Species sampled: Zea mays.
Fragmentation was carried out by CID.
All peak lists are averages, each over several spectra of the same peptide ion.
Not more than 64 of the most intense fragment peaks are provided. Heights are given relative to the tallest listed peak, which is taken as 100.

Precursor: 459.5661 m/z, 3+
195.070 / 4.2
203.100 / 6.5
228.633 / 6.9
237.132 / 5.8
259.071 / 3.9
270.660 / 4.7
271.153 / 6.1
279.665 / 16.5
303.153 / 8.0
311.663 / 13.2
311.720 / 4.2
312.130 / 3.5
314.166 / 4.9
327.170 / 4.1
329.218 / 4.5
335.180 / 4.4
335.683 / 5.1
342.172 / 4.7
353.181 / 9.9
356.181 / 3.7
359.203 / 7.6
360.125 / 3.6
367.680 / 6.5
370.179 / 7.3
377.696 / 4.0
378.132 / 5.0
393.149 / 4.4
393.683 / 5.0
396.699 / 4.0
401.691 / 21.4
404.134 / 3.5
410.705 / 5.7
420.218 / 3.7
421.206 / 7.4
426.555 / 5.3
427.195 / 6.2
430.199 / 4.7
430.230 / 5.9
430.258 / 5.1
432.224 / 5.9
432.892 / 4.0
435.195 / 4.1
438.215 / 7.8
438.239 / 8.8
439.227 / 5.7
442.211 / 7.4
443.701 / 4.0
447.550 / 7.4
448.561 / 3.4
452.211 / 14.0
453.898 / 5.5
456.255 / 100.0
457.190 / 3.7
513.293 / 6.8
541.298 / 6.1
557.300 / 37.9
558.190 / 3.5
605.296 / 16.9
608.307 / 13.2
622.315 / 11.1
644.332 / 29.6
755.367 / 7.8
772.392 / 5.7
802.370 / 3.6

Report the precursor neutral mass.
Applying (m/z − 1.00728) × 3 yields 1375.676 Da.

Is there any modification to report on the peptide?
Yes. Reportable: oxidation on M5.

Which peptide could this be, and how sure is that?
KVTEM[Oxidation]QSTPRPS - 99%

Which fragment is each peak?
203.100 y2 +PS, 359.203 y3 +R, 456.255 y4 +P, 228.633 y4++, 557.300 y5 +T, 644.332 y6 +S, 772.392 y7 +Q, 329.218 b3 +KVT, 605.296 b5 +EM[Oxidation], 303.153 b5++, 410.705 b7++ +QS, 342.172 y3-NH3, 438.239 y4-H2O, 439.227 y4-NH3, 314.166 y6-NH3++, 755.367 y7-NH3, 377.696 y7-H2O++, 541.298 b5-CH4SO, 802.370 b7-H2O, 401.691 b7-H2O++, 452.211 b8-H2O++, 453.898 precursor-NH3+++, 360.125 int(TEM[Oxidation]-H2O), 378.132 int(TEM[Oxidation])

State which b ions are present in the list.
b3, b5 and b7.

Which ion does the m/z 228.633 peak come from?
The annotation at m/z 228.633 is y4++, which stands for the last 4 residues (PRPS), charge 2+.